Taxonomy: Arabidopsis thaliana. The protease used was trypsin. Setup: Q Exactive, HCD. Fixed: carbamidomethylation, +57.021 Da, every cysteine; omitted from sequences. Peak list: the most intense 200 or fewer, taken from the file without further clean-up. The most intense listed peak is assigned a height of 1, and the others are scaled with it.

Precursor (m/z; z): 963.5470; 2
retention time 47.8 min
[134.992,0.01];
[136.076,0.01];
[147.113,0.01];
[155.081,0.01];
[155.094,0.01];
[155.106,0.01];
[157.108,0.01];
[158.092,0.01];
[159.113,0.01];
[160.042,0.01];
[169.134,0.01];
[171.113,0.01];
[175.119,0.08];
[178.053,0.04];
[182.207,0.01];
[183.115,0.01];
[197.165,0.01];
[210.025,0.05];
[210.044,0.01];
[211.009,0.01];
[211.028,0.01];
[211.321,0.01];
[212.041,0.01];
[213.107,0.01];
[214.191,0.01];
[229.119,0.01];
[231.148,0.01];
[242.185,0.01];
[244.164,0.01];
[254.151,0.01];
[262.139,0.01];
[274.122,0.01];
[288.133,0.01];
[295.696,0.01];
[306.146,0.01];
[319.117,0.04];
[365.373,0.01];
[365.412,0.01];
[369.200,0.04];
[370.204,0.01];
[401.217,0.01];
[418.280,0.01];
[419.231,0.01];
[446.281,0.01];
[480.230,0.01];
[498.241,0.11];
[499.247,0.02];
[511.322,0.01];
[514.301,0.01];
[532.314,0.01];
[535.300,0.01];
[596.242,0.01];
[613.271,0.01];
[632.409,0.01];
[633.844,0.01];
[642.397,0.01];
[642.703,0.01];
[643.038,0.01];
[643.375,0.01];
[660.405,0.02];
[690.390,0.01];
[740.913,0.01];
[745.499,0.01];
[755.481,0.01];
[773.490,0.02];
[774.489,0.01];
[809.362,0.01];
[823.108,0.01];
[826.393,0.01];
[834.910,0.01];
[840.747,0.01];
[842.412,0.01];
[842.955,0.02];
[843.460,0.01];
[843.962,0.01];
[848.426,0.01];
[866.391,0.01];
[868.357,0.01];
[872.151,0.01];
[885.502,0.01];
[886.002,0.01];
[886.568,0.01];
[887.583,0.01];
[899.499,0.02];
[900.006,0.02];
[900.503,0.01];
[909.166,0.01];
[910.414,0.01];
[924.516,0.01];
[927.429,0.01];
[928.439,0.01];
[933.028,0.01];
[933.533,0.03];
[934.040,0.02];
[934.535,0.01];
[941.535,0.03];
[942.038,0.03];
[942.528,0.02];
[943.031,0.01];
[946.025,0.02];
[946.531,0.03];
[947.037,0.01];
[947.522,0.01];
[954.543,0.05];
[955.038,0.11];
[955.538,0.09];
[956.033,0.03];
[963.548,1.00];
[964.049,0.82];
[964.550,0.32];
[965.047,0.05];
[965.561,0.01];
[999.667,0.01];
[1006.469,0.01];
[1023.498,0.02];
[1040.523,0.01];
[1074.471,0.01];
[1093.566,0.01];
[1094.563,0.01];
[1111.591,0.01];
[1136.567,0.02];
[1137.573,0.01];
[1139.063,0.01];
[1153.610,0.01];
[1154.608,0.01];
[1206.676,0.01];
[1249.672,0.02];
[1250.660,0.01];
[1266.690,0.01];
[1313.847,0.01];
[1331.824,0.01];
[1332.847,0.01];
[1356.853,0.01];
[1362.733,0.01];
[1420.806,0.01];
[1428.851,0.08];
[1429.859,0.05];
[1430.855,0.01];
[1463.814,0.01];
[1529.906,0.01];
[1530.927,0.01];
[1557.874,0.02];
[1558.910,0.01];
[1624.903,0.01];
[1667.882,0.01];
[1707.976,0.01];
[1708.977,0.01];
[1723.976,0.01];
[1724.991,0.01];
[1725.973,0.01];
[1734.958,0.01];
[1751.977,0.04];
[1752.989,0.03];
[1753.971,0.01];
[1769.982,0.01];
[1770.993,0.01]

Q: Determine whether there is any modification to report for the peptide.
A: No reportable modification.

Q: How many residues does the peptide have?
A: Residues: 17.

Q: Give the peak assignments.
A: 157.108 -> y1-H2O, 158.092 -> y1-NH3, 171.113 -> internal LG, 175.119 -> y1, 214.191 -> a2, 242.185 -> b2, 288.133 -> internal GFT-H2O, 306.146 -> internal GFT, 369.200 -> y3, 370.204 -> y3 iso1, 418.280 -> a4, 419.231 -> internal LGFT, 446.281 -> b4, 480.230 -> y4-H2O, 498.241 -> y4, 499.247 -> y4 iso1, 596.242 -> y5-NH3, 613.271 -> y5, 632.409 -> a6, 633.844 -> y11++, 642.397 -> b6-H2O, 643.375 -> b6-NH3, 660.405 -> b6, 690.390 -> y12++, 740.913 -> y13++, 745.499 -> a7, 755.481 -> b7-H2O, 773.490 -> b7, 774.489 -> b7 iso1, 809.362 -> y7-NH3, 826.393 -> y7, 842.955 -> y15++, 843.460 -> y15++ iso1, 843.962 -> y15++ iso2, 886.568 -> b8, 899.499 -> y16++, 900.006 -> y16++ iso1, 900.503 -> y16++ iso2, 910.414 -> y8-NH3, 927.429 -> y8, 928.439 -> y8 iso1, 954.543 -> p-H2O++, 955.038 -> p-NH3++, 955.538 -> p-NH3++ iso1, 956.033 -> p-NH3++ iso2, 963.548 -> p++, 964.049 -> p++ iso1, 964.550 -> p++ iso2, 965.047 -> p++ iso3, 999.667 -> b9, 1023.498 -> y9-NH3, 1040.523 -> y9, 1136.567 -> y10-NH3, 1137.573 -> y10-NH3 iso1, 1153.610 -> y10, 1154.608 -> y10 iso1, 1249.672 -> y11-NH3, 1266.690 -> y11, 1313.847 -> b12, 1362.733 -> y12-NH3, 1428.851 -> b13, 1429.859 -> b13 iso1, 1430.855 -> b13 iso2, 1463.814 -> y13-NH3, 1529.906 -> a14, 1557.874 -> b14, 1667.882 -> y15-NH3, 1723.976 -> a16, 1724.991 -> a16 iso1, 1734.958 -> b16-NH3, 1751.977 -> b16, 1752.989 -> b16 iso1

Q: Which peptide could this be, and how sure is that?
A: KLGFTIILLTGRDEGHR (confidence 0.99)

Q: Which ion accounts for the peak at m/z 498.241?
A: m/z 498.241 is labelled y4, which refers to the last 4 residues (EGHR), charge 1+.

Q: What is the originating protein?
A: (thale cress) hypothetical protein (AT9943_LOCUS17021, A0A7G2F1H0), residues 161 to 177; number of other genes with the same peptide: 2.

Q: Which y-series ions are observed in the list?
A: y1, y3, y4, y5, y7, y8, y9, y10, y11, y12, y13, y15 and y16.